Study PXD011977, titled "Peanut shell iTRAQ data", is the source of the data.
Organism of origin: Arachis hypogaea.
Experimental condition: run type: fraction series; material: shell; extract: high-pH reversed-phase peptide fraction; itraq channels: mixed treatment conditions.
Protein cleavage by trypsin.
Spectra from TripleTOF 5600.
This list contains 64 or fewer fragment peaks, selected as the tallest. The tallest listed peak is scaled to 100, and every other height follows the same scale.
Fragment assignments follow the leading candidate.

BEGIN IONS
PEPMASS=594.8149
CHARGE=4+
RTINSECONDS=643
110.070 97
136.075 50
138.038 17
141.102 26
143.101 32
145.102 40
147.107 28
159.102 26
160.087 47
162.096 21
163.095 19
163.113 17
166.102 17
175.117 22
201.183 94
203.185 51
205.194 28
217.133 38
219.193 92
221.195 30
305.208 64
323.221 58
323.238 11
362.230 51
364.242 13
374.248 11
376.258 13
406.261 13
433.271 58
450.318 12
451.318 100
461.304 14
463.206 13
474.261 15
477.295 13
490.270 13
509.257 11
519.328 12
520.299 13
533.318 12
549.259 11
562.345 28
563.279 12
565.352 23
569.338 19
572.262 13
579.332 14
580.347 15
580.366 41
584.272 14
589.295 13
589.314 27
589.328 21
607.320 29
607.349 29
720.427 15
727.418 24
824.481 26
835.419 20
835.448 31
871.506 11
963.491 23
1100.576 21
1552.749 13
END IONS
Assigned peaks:
451.318 y(1) +K[iTRAQ8plex]
580.366 y(2) +E
727.418 y(3) +F
824.481 y(4) +P
589.314 y(7)^2 +HSE
362.230 b(1) +[iTRAQ8plex]-G
433.271 b(2) +A
520.299 b(3) +S
720.427 b(5) +SI
835.448 b(6) +D
963.491 b(7) +Q
1100.576 b(8) +H
1552.749 b(12)
562.345 y(2)-H2O
589.328 b(4)-H2O
110.070 immonium H
Hits:
- [iTRAQ8plex]-GASSIDQHVHSEPFEK[iTRAQ8plex] 99%
Monoisotopic mass: 2375.2331 Da
Precursor mass error: -1.1 ppm
Bonds covered: 12 of 15
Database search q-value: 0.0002
Protein: Glucose-6-phosphate isomerase (Ahy_B10g105390, A0A444X813)
Residues: 301-316
Protein's organism: Arachis hypogaea
Precursor neutral mass: 2375.230 Da